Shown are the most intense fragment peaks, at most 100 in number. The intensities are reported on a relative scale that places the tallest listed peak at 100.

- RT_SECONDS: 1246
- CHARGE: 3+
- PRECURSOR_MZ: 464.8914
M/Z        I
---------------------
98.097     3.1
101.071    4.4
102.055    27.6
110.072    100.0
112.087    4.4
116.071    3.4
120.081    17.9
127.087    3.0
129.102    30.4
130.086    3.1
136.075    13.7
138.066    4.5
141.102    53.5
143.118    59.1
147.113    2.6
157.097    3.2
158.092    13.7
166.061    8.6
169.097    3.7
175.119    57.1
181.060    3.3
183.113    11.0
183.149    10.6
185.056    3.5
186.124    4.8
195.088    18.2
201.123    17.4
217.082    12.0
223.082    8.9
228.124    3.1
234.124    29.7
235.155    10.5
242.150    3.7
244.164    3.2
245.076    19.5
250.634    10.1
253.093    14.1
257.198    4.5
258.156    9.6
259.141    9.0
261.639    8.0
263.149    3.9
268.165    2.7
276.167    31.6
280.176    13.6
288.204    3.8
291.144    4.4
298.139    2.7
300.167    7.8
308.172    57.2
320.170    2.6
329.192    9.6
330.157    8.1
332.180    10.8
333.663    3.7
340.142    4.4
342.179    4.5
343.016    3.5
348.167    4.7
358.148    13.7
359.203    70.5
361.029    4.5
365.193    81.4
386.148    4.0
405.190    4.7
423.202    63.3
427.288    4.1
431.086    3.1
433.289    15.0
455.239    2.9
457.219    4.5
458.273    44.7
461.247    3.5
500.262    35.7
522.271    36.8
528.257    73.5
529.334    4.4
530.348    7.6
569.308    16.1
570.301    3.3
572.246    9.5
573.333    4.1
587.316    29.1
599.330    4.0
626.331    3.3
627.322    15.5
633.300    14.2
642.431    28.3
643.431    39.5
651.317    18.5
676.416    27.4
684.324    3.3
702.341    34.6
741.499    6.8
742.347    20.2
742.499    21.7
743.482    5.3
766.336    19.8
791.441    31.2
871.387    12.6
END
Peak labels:
175.119  y1
276.167  y2
423.202  y3
522.271  y4
261.639  y4^2
651.317  y5
766.336  y6
308.172  b2
365.193  b3
528.257  b4
627.322  b5
742.347  b6
871.387  b7
158.092  y1-17
258.156  y2-18
259.141  y2-17
359.203  y3-64
405.190  y3-18
458.273  y4-64
587.316  y5-64
633.300  y5-18
702.341  y6-64
143.118  a1
280.176  a2
500.262  a4
599.330  a5
195.088  internal HG
217.082  internal DE-28
245.076  internal DE
358.148  internal HGY
457.219  internal HGYV
102.055  imm. E
110.072  imm. H
112.087  imm. R-17
136.075  imm. Y
Candidate: (cam)-IHGYVDEVM(ox)TR (prob. 0.45); alternatively IH(cam)GYVDEVM(ox)TR (prob. 0.25)
Positional isomers that this scan does not fully resolve.
Measured neutral mass: 1391.652 Da

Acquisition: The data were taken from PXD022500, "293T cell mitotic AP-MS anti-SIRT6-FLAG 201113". Sample organism: Homo sapiens. Conditions of this sample: strain: HEK293T; material: cells; treatment: paclitaxel (mitotic arrest); time: mitosis; medium: DMEM with 10% fetal bovine serum; extract: anti-FLAG immunoprecipitation, in-gel digest. Cleavage enzyme: trypsin. The instrument was Q Exactive HF, and the fragmentation method was HCD.